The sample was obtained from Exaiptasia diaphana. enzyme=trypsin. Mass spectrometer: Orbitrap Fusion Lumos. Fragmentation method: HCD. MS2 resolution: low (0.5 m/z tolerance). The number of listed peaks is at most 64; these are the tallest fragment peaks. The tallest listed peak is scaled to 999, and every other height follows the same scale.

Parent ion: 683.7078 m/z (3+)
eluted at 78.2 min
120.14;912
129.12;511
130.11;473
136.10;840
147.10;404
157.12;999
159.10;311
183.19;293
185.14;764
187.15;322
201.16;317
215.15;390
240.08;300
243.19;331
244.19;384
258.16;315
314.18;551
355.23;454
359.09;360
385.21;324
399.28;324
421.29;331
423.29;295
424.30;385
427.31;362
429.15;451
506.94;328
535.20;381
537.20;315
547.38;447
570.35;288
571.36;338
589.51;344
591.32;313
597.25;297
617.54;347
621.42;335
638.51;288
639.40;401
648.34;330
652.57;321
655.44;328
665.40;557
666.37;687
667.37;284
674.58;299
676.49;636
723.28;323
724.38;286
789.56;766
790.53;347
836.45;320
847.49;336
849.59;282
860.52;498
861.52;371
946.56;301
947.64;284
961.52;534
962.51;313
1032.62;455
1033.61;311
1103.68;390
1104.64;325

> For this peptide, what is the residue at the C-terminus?
K = lysine.

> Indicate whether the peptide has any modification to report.
Modifications to report: none.

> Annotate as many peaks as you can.
mz,ion
129.12,y1-18
136.10,immonium Y
147.10,y1
157.12,a2
185.14,b2
314.18,b3
427.31,b4
547.38,y5
666.37,y13^2
676.49,y6
789.56,y7
790.53,y7 M+1
847.49,b7
860.52,y8
946.56,b8
961.52,y9
962.51,y9 M+1
1032.62,y10
1033.61,y10 M+1
1103.68,y11
1104.64,y11 M+1

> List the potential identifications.
AIEIYEQVAATAIESSILK (prob. 0.99)